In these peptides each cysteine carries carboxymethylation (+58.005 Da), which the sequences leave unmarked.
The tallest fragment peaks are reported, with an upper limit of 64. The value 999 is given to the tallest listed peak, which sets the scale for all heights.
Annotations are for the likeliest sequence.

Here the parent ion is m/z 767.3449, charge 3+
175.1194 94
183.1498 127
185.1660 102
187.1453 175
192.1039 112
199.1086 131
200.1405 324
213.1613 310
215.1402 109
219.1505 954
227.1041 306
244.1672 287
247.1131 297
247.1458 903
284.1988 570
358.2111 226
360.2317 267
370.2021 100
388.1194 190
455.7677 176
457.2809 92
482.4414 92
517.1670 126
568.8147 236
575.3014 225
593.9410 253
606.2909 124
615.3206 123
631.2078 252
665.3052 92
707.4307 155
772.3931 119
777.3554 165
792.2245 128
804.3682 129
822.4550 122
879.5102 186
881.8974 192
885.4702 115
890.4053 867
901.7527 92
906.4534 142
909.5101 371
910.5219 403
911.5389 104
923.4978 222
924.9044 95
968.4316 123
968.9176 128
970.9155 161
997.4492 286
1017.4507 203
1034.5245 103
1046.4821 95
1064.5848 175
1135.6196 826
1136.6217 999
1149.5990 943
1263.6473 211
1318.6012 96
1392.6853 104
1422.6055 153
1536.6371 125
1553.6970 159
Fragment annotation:
| m/z | ion |
|---|---|
| 185.1660 | int VL-CO |
| 199.1086 | int PE-CO |
| 213.1613 | int VL |
| 219.1505 | a2+ |
| 227.1041 | int PE |
| 244.1672 | y2+ |
| 247.1458 | b2+ |
| 358.2111 | y3+ |
| 360.2317 | b3+ |
| 388.1194 | int CPE |
| 457.2809 | y4+ |
| 517.1670 | int PECE |
| 575.3014 | y10++ |
| 631.2078 | int PECEN |
| 707.4307 | y6+ |
| 777.3554 | y13++ |
| 822.4550 | y7+ |
| 881.8974 | y15-NH3++ |
| 890.4053 | y15++ |
| 923.4978 | y8+ |
| 970.9155 | y16++ |
| 1034.5245 | y9-H2O+ |
| 1149.5990 | y10+ |
| 1263.6473 | y11+ |
| 1392.6853 | y12+ |
| 1553.6970 | y13+ |
Candidate: FVLCPECENPETDLHVNPK
Probability: 99%
Next best: nothing close
Modifications: only the fixed ones
Formula: C99H150N24O35S2
Precursor mass error: -0.4 ppm
Cleavages seen: 13 of 18
Protein's organism: Mus musculus
Order taken from the database: F1-V2, P5-E6, P10-E11, L14-H15, P18-K19

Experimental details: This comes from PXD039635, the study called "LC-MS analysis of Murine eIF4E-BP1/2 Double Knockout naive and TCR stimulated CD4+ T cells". Sample organism: Mus musculus. Digestion: trypsin. Source instrument: Orbitrap Fusion.